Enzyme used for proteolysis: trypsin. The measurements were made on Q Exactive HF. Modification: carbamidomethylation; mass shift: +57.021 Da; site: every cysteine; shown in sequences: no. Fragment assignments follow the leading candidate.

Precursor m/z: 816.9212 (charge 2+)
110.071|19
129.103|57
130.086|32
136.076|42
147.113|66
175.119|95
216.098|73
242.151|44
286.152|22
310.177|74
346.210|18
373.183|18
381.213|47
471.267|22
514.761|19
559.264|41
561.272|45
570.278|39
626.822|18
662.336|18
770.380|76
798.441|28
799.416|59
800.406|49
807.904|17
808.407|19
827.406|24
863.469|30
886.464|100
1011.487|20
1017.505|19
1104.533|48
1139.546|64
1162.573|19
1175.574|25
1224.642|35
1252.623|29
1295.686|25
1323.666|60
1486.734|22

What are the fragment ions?
y1 = 147.113, y2 = 310.177, y3 = 381.213, y8 = 863.469, y11 = 1162.573, b2 = 216.098, b4 = 471.267, b7 = 770.380, b8 = 827.406, b10 = 1011.487, b11 = 1139.546, b11^2 = 570.278, b12 = 1252.623, b12^2 = 626.822, b13 = 1323.666, b13^2 = 662.336, b14 = 1486.734, y1-18 = 129.103, y1-17 = 130.086, b11-18^2 = 561.272, a12 = 1224.642, precursor-17^2 = 808.407, int. QI = 242.151, imm. Y = 136.076

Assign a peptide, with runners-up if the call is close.
SQVRPSDGPSQIAYK
Assignment confidence: secure, 99%
Next best: none

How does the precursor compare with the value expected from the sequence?
Calc. m/z 816.9206, error +0.7 ppm.

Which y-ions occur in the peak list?
y1, y2, y3, y8 and y11.

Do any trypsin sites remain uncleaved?
Missed sites: 0.

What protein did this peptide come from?
Envoplakin (EVPL, Q92817), residues 772 to 786.